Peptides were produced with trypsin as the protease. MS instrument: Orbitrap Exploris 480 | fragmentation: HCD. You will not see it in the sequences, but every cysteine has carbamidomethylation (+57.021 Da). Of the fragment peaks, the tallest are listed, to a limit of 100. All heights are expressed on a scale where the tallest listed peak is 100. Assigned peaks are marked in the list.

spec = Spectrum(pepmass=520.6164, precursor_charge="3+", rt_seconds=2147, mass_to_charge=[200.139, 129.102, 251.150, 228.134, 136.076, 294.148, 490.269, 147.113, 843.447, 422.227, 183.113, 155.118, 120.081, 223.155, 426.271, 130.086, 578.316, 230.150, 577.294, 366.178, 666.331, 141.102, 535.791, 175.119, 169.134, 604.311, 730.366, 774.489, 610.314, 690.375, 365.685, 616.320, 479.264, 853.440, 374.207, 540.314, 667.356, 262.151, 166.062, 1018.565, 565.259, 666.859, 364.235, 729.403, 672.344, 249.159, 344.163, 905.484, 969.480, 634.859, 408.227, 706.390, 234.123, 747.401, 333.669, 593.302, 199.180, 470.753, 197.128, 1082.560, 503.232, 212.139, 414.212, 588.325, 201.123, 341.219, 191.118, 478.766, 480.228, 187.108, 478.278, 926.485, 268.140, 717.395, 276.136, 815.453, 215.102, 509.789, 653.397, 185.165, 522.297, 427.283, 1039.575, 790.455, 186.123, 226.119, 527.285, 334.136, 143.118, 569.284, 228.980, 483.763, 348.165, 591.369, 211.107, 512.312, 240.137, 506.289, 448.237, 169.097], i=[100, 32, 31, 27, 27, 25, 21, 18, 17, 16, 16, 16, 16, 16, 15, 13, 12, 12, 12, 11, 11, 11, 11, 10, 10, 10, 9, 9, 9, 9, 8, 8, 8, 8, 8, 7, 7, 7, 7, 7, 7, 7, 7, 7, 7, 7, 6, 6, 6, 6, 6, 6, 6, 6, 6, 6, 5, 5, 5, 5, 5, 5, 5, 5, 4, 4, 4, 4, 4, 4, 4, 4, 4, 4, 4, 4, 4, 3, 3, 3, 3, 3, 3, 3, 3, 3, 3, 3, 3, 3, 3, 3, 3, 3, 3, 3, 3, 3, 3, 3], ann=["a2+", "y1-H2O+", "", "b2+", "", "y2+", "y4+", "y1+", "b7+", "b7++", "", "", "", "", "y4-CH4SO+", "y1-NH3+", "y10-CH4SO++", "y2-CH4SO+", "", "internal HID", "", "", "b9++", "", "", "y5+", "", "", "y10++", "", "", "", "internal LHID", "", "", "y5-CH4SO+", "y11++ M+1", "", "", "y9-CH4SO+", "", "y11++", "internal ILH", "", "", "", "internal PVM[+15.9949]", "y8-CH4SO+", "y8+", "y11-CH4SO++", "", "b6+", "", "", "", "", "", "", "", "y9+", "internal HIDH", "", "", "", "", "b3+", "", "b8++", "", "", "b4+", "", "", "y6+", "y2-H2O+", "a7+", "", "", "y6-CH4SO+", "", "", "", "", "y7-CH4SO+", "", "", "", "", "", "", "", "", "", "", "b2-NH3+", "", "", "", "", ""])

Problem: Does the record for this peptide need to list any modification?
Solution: Yes, it carries oxidation on M12.

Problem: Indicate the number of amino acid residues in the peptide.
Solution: Number of residues: 13.

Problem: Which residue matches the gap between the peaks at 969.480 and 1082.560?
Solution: Taking the difference yields 113.080, in agreement with leucine or isoleucine (L/I), residue mass 113.084.

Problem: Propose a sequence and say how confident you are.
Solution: NILHIDHLNPVM[+15.9949]K - 99%

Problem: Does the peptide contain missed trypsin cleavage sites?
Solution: The peptide contains none.

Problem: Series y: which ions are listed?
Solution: y1, y2, y4, y5, y6, y8, y9, y10 and y11.

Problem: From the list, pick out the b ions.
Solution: b2, b3, b4, b6, b7, b8 and b9.